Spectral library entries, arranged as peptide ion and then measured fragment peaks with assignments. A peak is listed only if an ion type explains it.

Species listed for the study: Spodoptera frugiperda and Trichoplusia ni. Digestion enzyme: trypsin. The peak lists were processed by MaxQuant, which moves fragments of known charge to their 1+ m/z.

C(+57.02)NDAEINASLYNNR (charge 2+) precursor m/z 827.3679
133.043 = 44 a1; 136.076 = 9 imm Y; 158.092 = 4 y1-NH3; 175.119 = 25 y1; 187.071 = 6 internal DA
201.086 = 6 internal AE; 230.077 = 5 internal ND; 257.072 = 4 b2-H2O; 258.053 = 19 b2-NH3; 272.135 = 7 y2-NH3
275.080 = 38 b2; 289.161 = 8 y2; 301.115 = 7 internal NDA; 316.113 = 7 internal DAE; 372.097 = 7 b3-H2O
373.080 = 31 b3-NH3; 386.174 = 7 y3-NH3; 390.107 = 72 b3; 403.204 = 18 y3; 430.155 = 8 internal NDAE
433.149 = 4 a4; 443.133 = 3 b4-H2O; 444.117 = 14 b4-NH3; 461.143 = 22 b4; 549.242 = 7 y4-NH3
566.267 = 30 y4; 572.176 = 4 b5-H2O; 573.160 = 10 b5-NH3; 590.186 = 15 b5; 679.351 = 18 y5
766.381 = 44 y6; 837.419 = 37 y7; 934.437 = 13 y8-NH3; 951.461 = 100 y8; 1047.521 = 8 y9-NH3
1064.546 = 70 y9; 1175.571 = 8 y10-H2O; 1193.589 = 42 y10; 1247.607 = 4 y11-NH3; 1264.625 = 24 y11
1362.636 = 4 y12-NH3; 1379.654 = 20 y12
Match probability: 0.85
Runners-up: C(+57.02)NDAELNASLYNNR - 0.15

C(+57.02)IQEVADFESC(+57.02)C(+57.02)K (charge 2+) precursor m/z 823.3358
120.081 = 6 imm F; 129.102 = 6 y1-H2O; 130.087 = 4 y1-NH3; 133.043 = 18 a1; 147.113 = 7 y1
230.113 = 4 internal QE-CO; 240.098 = 5 internal QE-H2O; 242.150 = 4 internal IQ; 246.127 = 100 a2; 258.108 = 21 internal QE
274.122 = 30 b2; 277.117 = 4 internal FE; 307.143 = 22 y2; 339.167 = 4 internal QEV-H2O; 357.178 = 10 internal QEV
371.192 = 2 internal IQE; 385.155 = 3 b3-NH3; 392.145 = 2 internal DFE; 402.181 = 20 b3; 467.172 = 17 y3
514.200 = 3 b4-NH3; 531.222 = 12 b4; 554.205 = 32 y4; 665.233 = 4 y5-H2O; 683.248 = 9 y5
830.315 = 22 y6; 945.339 = 15 y7; 1016.378 = 29 y8; 1115.447 = 14 y9; 1244.491 = 9 y10
1354.537 = 5 y11-H2O; 1355.528 = 10 y11-NH3; 1372.553 = 4 y11
Match probability: 0.99

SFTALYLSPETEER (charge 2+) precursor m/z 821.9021
112.087 = 5 imm R-NH3; 120.081 = 30 imm F; 136.076 = 24 imm Y; 158.092 = 12 y1-NH3; 173.092 = 14 internal TA
175.119 = 77 y1; 201.123 = 5 internal LS; 207.113 = 37 a2; 227.102 = 4 internal PE; 235.108 = 27 b2
249.160 = 7 internal LY-CO; 277.156 = 7 internal LY; 286.176 = 11 internal TAL; 304.161 = 22 y2; 318.145 = 56 b3-H2O
336.155 = 23 b3; 348.193 = 6 internal ALY; 389.182 = 61 b4-H2O; 407.192 = 16 b4; 502.268 = 16 b5-H2O
520.277 = 8 b5; 665.327 = 6 b6-H2O; 743.321 = 8 y6-NH3; 760.347 = 58 y6; 847.379 = 86 y7
960.463 = 76 y8; 1123.527 = 100 y9; 1236.612 = 34 y10; 1307.650 = 15 y11; 1408.694 = 5 y12
Match probability: 0.99

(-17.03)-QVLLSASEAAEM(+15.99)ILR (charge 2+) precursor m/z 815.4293
158.093 = 5 y1-NH3; 159.076 = 8 internal SA; 173.128 = 6 internal LS-CO; 175.119 = 60 y1; 183.112 = 17 a2
199.180 = 11 internal LL-CO; 201.123 = 21 internal LS; 217.081 = 6 internal SE; 227.175 = 7 internal LL; 228.097 = 4 internal SAS-H2O
246.109 = 4 internal SAS; 288.119 = 7 internal ASE; 288.202 = 23 y2; 296.196 = 31 a3; 314.208 = 12 internal LLS
324.191 = 100 b3; 401.286 = 13 y3; 409.281 = 25 a4; 437.275 = 44 b4; 484.324 = 16 y4-CH4SO
506.296 = 32 b5-H2O; 524.306 = 20 b5; 548.323 = 17 y4; 577.333 = 14 b6-H2O; 595.347 = 6 b6
613.368 = 15 y5-CH4SO; 677.364 = 17 y5; 684.404 = 28 y6-CH4SO; 748.401 = 29 y6; 755.440 = 50 y7-CH4SO
819.438 = 39 y7; 884.483 = 28 y8-CH4SO; 948.480 = 20 y8; 971.513 = 80 y9-CH4SO; 1017.506 = 5 y9-H2O
1035.511 = 50 y9; 1042.551 = 58 y10-CH4SO; 1106.549 = 30 y10; 1129.582 = 97 y11-CH4SO; 1175.571 = 8 y11-H2O
1193.582 = 50 y11; 1242.661 = 4 y12-CH4SO
Match probability: 0.99